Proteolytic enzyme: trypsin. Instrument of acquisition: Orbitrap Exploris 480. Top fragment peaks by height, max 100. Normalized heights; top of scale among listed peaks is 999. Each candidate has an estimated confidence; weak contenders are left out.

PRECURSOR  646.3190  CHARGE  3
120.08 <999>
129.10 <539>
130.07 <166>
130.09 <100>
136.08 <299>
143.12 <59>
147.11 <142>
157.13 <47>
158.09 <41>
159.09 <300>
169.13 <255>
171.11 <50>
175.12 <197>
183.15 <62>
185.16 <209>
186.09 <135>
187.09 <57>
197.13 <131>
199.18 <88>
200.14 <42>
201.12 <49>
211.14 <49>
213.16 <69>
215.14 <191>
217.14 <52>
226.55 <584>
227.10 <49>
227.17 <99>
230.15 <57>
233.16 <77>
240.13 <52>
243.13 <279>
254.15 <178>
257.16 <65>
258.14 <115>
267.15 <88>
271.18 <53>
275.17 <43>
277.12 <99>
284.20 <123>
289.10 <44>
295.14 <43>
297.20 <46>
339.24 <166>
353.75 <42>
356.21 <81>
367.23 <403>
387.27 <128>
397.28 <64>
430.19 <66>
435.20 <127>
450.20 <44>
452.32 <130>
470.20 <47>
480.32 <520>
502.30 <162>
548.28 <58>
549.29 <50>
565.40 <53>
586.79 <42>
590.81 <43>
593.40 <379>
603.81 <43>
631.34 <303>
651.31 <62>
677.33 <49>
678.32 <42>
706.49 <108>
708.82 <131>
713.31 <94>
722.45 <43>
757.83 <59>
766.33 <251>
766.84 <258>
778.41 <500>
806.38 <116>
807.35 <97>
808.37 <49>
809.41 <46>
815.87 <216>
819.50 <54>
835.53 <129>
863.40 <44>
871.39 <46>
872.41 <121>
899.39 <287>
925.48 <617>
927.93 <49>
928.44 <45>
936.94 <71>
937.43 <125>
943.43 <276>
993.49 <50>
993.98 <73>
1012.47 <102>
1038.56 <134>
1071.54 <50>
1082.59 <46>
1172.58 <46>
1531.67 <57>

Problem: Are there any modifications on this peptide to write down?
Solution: No, nothing to report.

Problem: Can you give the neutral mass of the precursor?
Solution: 1935.935 Da [(m/z − 1.00728) × 3].

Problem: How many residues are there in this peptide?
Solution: Residues: 16.

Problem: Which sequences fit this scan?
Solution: AKDDPEGWIFFEDVLR
Probability correct: 99%

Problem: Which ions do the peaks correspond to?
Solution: 175.12 y1+; 387.27 y3+; 502.30 y4+; 631.34 y5+; 778.41 y6+; 925.48 y7+; 1038.56 y8+; 200.14 b2+; 430.19 b4+; 713.31 b7+; 899.39 b8+; 450.20 b8++; 1012.47 b9+; 158.09 y1-NH3+; 271.18 y2-NH3+; 766.84 b13-H2O++; 871.39 a8+; 470.20 int(PEGW); 120.08 F immonium; 159.09 W immonium

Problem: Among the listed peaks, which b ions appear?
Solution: b2, b4, b7, b8 and b9.

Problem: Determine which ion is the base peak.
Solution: The signal at m/z 120.08 corresponds to F immonium, namely the immonium ion of phenylalanine.

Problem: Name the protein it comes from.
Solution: Glycosyltransferase (Ferpe_0502, H9UAU7), residues 262 to 277.

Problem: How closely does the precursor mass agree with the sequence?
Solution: Computed m/z 646.3195, giving -0.8 ppm error.